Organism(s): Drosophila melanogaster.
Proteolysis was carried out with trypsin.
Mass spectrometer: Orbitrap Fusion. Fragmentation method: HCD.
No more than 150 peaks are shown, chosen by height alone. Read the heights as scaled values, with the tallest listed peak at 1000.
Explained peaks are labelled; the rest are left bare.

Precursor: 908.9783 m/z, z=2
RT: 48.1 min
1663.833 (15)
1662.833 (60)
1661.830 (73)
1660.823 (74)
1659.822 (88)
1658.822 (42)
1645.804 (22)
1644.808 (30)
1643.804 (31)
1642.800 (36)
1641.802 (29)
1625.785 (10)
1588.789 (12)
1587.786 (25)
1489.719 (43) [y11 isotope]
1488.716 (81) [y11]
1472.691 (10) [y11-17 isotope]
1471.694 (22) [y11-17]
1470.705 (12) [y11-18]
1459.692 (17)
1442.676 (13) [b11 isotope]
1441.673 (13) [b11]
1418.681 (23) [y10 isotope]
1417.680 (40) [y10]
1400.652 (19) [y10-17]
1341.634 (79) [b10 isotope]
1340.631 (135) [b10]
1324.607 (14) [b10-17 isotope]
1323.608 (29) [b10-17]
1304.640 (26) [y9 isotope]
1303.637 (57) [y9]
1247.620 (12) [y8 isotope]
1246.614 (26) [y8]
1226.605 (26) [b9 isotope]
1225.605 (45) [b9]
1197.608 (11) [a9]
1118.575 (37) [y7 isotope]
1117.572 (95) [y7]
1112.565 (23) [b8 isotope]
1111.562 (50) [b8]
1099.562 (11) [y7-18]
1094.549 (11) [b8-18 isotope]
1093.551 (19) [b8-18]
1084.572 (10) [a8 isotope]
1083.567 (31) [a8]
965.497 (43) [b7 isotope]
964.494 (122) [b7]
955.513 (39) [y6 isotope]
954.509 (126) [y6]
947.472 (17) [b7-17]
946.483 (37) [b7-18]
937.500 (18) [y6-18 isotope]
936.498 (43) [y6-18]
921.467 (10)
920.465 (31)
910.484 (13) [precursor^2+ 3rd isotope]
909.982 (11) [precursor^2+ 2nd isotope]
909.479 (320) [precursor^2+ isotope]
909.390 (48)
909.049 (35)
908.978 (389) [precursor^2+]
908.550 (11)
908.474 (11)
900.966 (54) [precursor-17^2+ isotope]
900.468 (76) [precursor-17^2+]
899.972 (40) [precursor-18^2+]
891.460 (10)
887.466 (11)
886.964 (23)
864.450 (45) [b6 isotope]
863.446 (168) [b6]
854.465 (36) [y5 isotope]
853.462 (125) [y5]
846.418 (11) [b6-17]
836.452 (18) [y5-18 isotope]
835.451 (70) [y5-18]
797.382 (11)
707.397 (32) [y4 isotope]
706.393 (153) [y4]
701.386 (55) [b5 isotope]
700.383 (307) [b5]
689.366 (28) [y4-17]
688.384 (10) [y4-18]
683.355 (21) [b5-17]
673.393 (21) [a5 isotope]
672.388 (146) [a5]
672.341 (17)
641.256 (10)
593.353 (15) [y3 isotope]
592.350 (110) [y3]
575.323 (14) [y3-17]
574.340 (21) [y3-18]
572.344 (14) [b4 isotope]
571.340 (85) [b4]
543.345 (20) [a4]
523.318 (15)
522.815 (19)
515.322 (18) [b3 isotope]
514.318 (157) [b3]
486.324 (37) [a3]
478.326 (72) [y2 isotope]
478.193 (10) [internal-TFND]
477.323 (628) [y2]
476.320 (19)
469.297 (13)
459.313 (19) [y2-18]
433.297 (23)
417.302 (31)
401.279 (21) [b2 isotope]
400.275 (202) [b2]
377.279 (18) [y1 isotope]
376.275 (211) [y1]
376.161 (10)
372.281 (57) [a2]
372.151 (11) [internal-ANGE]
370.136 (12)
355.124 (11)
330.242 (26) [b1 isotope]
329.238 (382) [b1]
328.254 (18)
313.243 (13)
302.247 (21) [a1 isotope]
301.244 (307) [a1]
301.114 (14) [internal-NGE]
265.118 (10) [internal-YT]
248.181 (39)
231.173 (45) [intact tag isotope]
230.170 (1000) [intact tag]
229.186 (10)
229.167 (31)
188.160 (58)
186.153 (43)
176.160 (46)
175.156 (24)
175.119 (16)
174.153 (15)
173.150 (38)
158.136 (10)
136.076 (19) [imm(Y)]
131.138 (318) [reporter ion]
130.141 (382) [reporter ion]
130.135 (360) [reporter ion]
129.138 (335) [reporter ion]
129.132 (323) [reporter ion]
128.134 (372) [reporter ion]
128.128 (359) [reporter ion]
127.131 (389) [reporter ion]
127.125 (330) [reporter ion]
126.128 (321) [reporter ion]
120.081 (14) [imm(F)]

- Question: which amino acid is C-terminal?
  Lysine, written K.

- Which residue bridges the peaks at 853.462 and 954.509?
  gap=101.047; residue=threonine (T); residue mass=101.048

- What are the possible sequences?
  [TMT6plex]-VANGEYTFNDTK[TMT6plex]
Reliability: firm, 99%

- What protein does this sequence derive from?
  Galactose mutarotase (CG32444-RA, B5RJN5), residues 103 to 114 (not unique: other genes encoding it, 1).

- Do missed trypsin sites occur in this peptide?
  It has none.

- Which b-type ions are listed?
  b1, b2, b3, b4, b5, b6, b7, b8, b9, b10 and b11.